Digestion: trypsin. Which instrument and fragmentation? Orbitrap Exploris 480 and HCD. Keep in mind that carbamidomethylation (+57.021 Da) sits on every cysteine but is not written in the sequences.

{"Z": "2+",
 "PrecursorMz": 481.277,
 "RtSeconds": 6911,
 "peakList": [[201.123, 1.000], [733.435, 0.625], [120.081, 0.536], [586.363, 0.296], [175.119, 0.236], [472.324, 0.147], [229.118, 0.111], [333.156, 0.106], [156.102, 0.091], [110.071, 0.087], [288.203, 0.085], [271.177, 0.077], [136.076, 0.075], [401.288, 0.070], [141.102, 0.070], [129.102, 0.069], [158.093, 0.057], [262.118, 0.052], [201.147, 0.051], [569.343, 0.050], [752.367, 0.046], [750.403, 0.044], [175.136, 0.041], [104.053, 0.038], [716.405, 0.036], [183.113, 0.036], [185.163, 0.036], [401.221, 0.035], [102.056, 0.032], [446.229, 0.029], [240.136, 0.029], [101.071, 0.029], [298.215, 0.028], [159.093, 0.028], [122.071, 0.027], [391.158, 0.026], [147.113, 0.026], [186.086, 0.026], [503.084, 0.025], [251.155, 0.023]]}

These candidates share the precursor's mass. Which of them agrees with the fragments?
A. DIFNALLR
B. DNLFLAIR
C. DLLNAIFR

(A)

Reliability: secure, 99%
Peak identities: 120.081 (imm F); 158.093 (y1-NH3); 175.119 (y1); 186.086 (internal NA); 201.123 (a2); 229.118 (b2); 262.118 (internal FN); 271.177 (y2-NH3); 288.203 (y2); 298.215 (internal ALL); 333.156 (internal FNA); 401.288 (y3); 472.324 (y4); 569.343 (y5-NH3); 586.363 (y5); 716.405 (y6-NH3); 733.435 (y6)